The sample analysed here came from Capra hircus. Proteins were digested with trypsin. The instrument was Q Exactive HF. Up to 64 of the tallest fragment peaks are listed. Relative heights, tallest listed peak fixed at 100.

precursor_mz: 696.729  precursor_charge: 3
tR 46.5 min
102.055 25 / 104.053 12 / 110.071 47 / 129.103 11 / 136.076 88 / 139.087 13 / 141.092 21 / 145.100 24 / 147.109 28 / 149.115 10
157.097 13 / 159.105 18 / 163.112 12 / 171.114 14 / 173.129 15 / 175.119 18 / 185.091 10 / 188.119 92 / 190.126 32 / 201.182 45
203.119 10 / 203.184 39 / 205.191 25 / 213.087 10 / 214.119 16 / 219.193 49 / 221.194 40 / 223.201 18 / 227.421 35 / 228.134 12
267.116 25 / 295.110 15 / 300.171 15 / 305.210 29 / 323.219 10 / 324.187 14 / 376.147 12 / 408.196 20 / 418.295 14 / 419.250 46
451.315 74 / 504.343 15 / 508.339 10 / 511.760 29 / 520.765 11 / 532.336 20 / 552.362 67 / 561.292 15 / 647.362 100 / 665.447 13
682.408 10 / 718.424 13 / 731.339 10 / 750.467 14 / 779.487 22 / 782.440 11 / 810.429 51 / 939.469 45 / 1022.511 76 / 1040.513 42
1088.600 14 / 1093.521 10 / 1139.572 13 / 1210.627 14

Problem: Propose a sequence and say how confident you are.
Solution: (+304.21)-NIDYETVAVNLTK(+304.21)
Estimated confidence: 0.99
Not ruled out: none in contention

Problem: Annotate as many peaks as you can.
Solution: 451.315 y1; 552.362 y2; 665.447 y3; 779.487 y4; 419.250 b1; 532.336 b2; 647.362 b3; 810.429 b4; 939.469 b5; 1040.513 b6; 1139.572 b7; 1210.627 b8; 1022.511 b6-H2O; 504.343 a2; 214.119 internal VN; 228.134 internal NL; 102.055 imm. E; 136.076 imm. Y; 305.210 tag ion